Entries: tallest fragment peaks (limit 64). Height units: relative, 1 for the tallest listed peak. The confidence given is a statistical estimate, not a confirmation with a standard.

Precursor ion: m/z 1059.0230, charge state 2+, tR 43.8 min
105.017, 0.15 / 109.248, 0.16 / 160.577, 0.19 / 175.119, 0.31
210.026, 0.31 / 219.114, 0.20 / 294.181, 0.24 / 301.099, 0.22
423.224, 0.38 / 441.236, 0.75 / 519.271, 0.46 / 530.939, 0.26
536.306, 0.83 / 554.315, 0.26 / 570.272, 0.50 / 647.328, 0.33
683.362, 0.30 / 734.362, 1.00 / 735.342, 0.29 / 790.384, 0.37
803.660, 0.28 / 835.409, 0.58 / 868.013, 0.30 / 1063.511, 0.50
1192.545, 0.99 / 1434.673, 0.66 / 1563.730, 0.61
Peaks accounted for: 175.119: y1 | 519.271: y4 | 647.328: y5 | 734.362: y6 | 835.409: y7 | 1063.511: y9 | 1434.673: y12 | 1563.730: y13 | 441.236: b4 | 554.315: b5 | 683.362: b6 | 423.224: b4-18 | 536.306: b5-18
Putative peptide: [Acetyl]-SLPTIEELEDLTSQC[Carbamidomethyl]LAR
Est. probability: 99%
Modifications: acetylation on the N-terminus and carbamidomethylation on C15
Calculated monoisotopic mass: 2116.0358 Da
Error: -2.1 ppm
Explained intensity: 61%
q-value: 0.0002
From protein: Uncharacterized protein (ACA1_234780, L8H177)
Taxon: Acanthamoeba castellanii
Neutral mass: 2116.031 Da
Residues whose order the peaks leave open: S1-T4, E7-E9, D10-L11, C15-A17

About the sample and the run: Taxon: Acanthamoeba castellanii str. Neff. The digestion used trypsin.